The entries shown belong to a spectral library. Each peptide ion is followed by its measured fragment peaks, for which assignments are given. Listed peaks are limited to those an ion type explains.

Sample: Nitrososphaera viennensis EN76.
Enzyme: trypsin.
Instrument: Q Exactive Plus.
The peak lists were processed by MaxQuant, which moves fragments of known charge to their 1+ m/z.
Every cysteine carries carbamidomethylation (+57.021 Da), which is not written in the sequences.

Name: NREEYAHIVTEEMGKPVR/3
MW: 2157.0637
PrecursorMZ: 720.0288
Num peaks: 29
175.12 43 y1
213.16 11 int(IV)
360.14 11 int(TEE)
371.24 82 y3
499.34 27 y4
529.24 29 b4
556.36 114 y5
573.30 11 y10(2+)
607.30 16 b10(2+)
671.82 13 b11(2+)
687.40 131 y6
692.30 31 b5
735.34 28 a6
763.34 455 b6
816.44 115 y7
872.40 194 a7
900.40 999 b7
945.48 88 y8
985.49 31 a8
1013.48 301 b8
1046.53 498 y9
1112.55 120 b9
1145.60 472 y10
1195.59 59 b10-18
1258.69 127 y11
1324.63 28 b11-18
1395.74 15 y12
1471.68 88 b12
2158.07 416 precursor
How sure: high

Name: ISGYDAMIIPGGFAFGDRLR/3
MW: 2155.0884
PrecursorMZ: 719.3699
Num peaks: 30
173.13 210 a2
175.12 127 y1
183.11 28 b2-18
201.12 284 b2
203.09 50 int(AM)
217.13 19 int(MI-28)
240.13 167 b3-18
245.13 52 int(MI)
258.14 31 b3
288.20 23 y2
308.13 28 int(SGY)
316.17 28 int(AMI)
318.11 173 int(DAM)
336.12 24 int(GYD)
350.13 20 int(YDA)
423.15 129 int(SGYD)
431.19 58 int(DAMI)
444.30 203 y3
588.30 37 y11-17(2+)
738.31 22 b7
775.42 290 y14(2+)
949.98 28 y17(2+)
1174.61 68 y11-18
1192.62 999 y11
1305.71 348 y12
1418.79 459 y13
1620.87 610 y15
1735.89 560 y16
1955.98 393 y18
2043.00 569 y19
How sure: high

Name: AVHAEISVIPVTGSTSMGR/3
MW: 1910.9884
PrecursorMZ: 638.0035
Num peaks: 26
169.13 407 int(PV-28)
175.12 43 y1
197.13 235 int(PV)
201.12 12 int(IS)
280.16 12 int(PVT-18)
298.18 101 int(PVT)
308.17 76 b3
338.15 14 int(HAE)
379.21 64 b4
450.21 46 y4
451.23 11 int(HAEI)
508.25 195 b5
551.26 47 y5
621.34 249 b6
690.36 310 b7-18
695.31 341 y7
708.37 190 b7
778.35 39 y8-18
779.44 13 a8
789.42 578 b8-18
796.36 826 y8
807.44 167 b8
895.43 173 y9
920.52 267 b9
974.48 49 y10-18
992.48 999 y10
How sure: high

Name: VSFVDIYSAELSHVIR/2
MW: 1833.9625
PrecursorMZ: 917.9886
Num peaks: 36
136.08 35 Y immonium
159.11 13 a2
169.10 22 b2-18
175.12 69 y1
187.11 61 b2
201.12 14 int(LS)
207.11 51 int(SF-28)
219.15 78 int(FV-28)
229.12 16 int(DI)
235.11 76 int(SF)
247.14 44 int(FV)
288.20 58 y2
316.17 418 b3-18
328.19 46 int(VDI)
334.18 201 b3
362.17 144 int(FVD)
387.27 46 y3
405.25 79 a4
433.24 59 b4
449.20 113 int(SFVD)
524.33 51 y4
530.26 34 b5-18
548.27 170 b5
611.36 151 y5
644.35 17 y11(2+)
661.36 23 b6
724.45 119 y6
751.41 13 y13(2+)
853.49 113 y7
924.53 225 y8
1011.56 621 y9
1157.61 24 y10-17
1174.62 999 y10
1287.71 228 y11
1402.74 502 y12
1501.79 46 y13
How sure: high